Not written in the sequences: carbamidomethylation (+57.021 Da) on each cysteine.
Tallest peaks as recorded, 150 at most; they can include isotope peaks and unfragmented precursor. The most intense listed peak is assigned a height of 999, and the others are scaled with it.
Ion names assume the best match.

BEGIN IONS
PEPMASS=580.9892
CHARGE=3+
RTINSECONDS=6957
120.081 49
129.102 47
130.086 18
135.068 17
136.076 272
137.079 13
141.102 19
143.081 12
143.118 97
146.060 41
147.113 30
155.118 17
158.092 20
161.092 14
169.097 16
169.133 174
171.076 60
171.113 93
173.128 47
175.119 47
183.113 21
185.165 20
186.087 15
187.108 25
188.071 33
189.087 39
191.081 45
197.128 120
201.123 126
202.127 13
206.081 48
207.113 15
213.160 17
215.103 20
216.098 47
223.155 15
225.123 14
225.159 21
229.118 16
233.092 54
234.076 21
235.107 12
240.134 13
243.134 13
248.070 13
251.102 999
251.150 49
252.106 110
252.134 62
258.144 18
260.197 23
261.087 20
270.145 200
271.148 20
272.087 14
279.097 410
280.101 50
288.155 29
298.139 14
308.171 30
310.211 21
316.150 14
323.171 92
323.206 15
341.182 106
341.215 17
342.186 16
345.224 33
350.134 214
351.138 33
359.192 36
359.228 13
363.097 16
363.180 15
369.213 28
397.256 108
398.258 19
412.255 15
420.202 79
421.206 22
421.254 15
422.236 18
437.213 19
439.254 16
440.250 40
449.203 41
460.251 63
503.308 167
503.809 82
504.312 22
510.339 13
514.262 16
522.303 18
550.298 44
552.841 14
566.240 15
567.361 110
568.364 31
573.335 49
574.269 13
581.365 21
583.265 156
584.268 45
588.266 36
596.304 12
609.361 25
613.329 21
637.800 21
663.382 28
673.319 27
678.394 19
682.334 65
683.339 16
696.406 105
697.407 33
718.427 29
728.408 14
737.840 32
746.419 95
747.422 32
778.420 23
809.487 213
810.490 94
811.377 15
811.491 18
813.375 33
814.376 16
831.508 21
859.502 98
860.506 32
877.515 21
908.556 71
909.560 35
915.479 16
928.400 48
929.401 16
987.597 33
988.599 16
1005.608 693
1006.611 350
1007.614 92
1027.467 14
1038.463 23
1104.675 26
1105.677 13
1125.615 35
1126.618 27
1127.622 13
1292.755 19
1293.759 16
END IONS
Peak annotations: 251.102: a2; 1005.608: y9; 279.097: b2; 1006.611: y9 isotope; 136.076: imm. Y; 350.134: b3; 809.487: y7; 270.145: int(VST-H2O); 169.133: int(VP-CO); 503.308: y9++; 201.123: int(TV); 197.128: int(VP); 567.361: y5; 252.106: a2 isotope; 397.256: y3; 696.406: y6; 143.118: int(AV-CO); 810.490: y7 isotope; 171.113: int(AV); 1007.614: y9 2nd isotope; 503.809: y9++ isotope; 908.556: y8; 171.076: int(ST-H2O); 280.101: b2 isotope; 251.150: int(LH); 173.128: int(TV-CO); 129.102: y1-H2O; 449.203: b4; 189.087: int(ST); 359.192: int(AVST); 909.560: y8 isotope; 987.597: y9-H2O; 697.407: y6 isotope; 351.138: b3 isotope; 568.364: y5 isotope; 308.171: int(GLH); 147.113: y1; 288.155: int(VST); 1104.675: y10; 187.108: int(VS); 609.361: int(PVLEGL); 260.197: y2; 504.312: y9++ 2nd isotope; 421.206: a4; 183.113: int(TV-H2O); 310.211: int(PVL); 261.087: b2-H2O; 185.165: int(VL-CO); 271.148: int(VST-H2O) isotope; 1292.755: y12; 398.258: y3 isotope; 437.213: int(EGLH); 678.394: y6-H2O; 811.491: y7 2nd isotope; 258.144: int(AVS); 130.086: y1-NH3; 213.160: int(VL); 439.254: int(PVLE); 988.599: y9-H2O isotope; 1293.759: y12 isotope; 169.097: int(VS-H2O); 421.254: int(GLHL); 207.113: int(YA-CO); 223.155: int(LH-CO); 161.092: int(ST-CO); 552.841: y10++; 225.123: int(LE-H2O); 1105.677: y10 isotope; 510.339: y4; 202.127: int(TV) isotope; 137.079: imm. Y isotope; 240.134: int(AVS-H2O); 243.134: int(LE); 235.107: int(YA)
Top candidate: DYAVSTVPVLEGLHLK, very strong
PTMs: none
Mass error: -0.0 ppm
Share of listed intensity explained: 71%
Backbone bonds with an ion: 13 of 15
Species: Dicentrarchus labrax
Observed mass: 1739.946 Da
Residues whose order the peaks leave open: D1-Y2, S5-T6

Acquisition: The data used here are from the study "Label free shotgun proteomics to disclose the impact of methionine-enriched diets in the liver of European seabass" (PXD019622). The analysed material came from Dicentrarchus labrax. The proteins had been digested by trypsin. Instrument of acquisition: Q Exactive.